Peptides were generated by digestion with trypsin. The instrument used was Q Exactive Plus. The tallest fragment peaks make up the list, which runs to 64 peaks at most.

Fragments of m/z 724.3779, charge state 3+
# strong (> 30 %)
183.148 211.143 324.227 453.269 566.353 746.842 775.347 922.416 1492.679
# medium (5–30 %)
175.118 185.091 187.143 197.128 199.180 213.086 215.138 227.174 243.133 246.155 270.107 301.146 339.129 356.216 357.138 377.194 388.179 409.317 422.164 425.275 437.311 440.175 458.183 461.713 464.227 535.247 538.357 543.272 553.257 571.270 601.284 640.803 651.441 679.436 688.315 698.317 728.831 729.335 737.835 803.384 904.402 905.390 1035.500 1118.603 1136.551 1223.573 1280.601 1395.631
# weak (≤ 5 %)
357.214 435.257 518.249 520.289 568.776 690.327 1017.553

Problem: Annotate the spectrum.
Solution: 175.118 = y1 +R | 246.155 = y2 +A | 377.194 = y3 +M | 464.227 = y4 +S | 601.284 = y5 +H | 301.146 = y5^2+ | 688.315 = y6 +S | 775.347 = y7 +S | 388.179 = y7^2+ | 922.416 = y8 +F | 461.713 = y8^2+ | 1035.500 = y9 +I | 518.249 = y9^2+ | 1136.551 = y10 +T | 568.776 = y10^2+ | 1223.573 = y11 +S | 1280.601 = y12 +G | 640.803 = y12^2+ | 1395.631 = y13 +D | 698.317 = y13^2+ | 1492.679 = y14 +P | 746.842 = y14^2+ | 803.384 = y15^2+ +L | 211.143 = b2 +LP | 324.227 = b3 +L | 437.311 = b4 +L | 566.353 = b5 +E | 679.436 = b6 +L | 904.402 = y8-H2O | 905.390 = y8-NH3 | 737.835 = y14-H2O^2+ | 1017.553 = b10-H2O | 1118.603 = b11-H2O | 183.148 = a2 | 409.317 = a4 | 538.357 = a5 | 651.441 = a6 | 185.091 = internal PD-CO | 187.143 = internal TI-CO | 197.128 = internal TI-H2O | 199.180 = internal LL-CO | 213.086 = internal PD | 215.138 = internal TI | 227.174 = internal LL | 243.133 = internal LE | 270.107 = internal PDG | 356.216 = internal LLE | 357.138 = internal PDGS | 453.269 = internal PLLE | 458.183 = internal PDGST | 571.270 = internal PDGSTI

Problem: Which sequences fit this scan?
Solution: LPLLELPDGSTIFSSHSMAR [very strong]

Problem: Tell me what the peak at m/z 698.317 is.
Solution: m/z 698.317: y13^2+, the last 13 residues (DGSTIFSSHSMAR), charge 2+.

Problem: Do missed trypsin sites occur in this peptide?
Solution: Count: 0.